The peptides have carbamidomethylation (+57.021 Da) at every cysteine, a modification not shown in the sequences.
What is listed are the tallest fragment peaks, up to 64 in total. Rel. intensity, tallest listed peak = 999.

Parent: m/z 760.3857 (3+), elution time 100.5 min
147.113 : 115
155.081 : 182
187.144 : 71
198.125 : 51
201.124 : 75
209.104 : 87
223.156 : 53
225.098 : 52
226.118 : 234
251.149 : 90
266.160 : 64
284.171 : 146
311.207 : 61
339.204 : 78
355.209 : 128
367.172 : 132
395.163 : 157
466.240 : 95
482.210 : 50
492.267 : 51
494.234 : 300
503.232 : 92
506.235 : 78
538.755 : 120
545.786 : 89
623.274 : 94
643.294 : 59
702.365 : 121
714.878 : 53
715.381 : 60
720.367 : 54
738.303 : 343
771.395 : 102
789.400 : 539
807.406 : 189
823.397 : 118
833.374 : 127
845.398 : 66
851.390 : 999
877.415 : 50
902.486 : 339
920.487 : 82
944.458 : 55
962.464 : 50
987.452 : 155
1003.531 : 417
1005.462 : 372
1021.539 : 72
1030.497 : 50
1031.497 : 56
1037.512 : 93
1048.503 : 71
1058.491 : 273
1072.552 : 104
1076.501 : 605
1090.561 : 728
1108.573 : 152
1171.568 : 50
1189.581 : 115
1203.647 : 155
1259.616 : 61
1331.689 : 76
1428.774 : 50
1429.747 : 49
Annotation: none made
Suggested sequence: no peptide assigned

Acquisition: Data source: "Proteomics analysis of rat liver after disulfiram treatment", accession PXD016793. The sample under study is from Rattus norvegicus. Sample details: strain: Sprague-Dawley; material: liver; treatment: disulfiram; dose: 100 mg/kg body weight; medium: standard diet; time: 12 weeks. The sample was digested using trypsin. The fragmentation method was HCD, and the measurements were made on Q Exactive.